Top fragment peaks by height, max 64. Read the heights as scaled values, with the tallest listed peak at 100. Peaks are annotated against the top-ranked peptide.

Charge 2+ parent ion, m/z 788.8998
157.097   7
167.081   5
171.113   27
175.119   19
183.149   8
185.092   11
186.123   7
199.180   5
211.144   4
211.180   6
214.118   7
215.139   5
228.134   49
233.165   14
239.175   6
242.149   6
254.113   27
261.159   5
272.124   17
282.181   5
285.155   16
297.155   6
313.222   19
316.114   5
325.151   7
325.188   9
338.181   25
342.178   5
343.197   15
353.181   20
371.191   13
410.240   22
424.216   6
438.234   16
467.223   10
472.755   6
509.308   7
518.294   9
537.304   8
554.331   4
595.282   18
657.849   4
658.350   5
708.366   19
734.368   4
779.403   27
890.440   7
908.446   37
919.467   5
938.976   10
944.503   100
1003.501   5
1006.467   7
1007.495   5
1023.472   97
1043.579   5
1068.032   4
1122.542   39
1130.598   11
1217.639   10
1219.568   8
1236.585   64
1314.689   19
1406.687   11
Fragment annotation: 171.113 b2; 175.119 y1; 186.123 internal NV-CO; 214.118 internal NV; 228.134 b3; 242.149 internal LQ; 285.155 internal GLN; 316.114 internal DEA; 338.181 y2; 353.181 internal LQE-H2O; 371.191 internal LQE; 438.234 b5-NH3; 467.223 y3; 537.304 b6-NH3; 554.331 b6; 595.282 y4; 708.366 y5; 779.403 y6; 890.440 y7-H2O; 908.446 y7; 1023.472 y8; 1122.542 y9; 1219.568 y10-NH3; 1236.585 y10; 1406.687 y12
Match: GLGLNVDEALQEYR
Confidence in the match: secure, 99%
Matched intensity: 56%; Backbone bonds with an ion: 12 of 13; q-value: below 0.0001; From protein: DNA-directed RNA polymerase subunit beta (rpoB, Q5LMQ5); Taxon: Ruegeria pomeroyi; Precursor neutral mass: 1575.785 Da
Further peaks fit a co-eluting peptide: LFPSSVPLTDELTR/2 at m/z 787.92, with 261.159 b2; 518.294 y4; 734.368 y6; 944.503 y8; 1130.598 y10; 1217.639 y11; 1314.689 y12

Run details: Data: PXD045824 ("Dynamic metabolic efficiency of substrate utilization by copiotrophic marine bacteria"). Organisms in this study: Alteromonas macleodii and Ruegeria pomeroyi DSS-3. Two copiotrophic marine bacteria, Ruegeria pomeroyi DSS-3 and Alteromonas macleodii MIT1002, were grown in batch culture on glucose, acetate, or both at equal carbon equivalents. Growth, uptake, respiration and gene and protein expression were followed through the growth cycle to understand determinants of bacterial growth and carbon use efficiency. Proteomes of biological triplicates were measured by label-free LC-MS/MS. The sample: strain: DSS-3; material: cells; medium: acetate. Digestion of the proteins employed trypsin. Acquired on Orbitrap Fusion.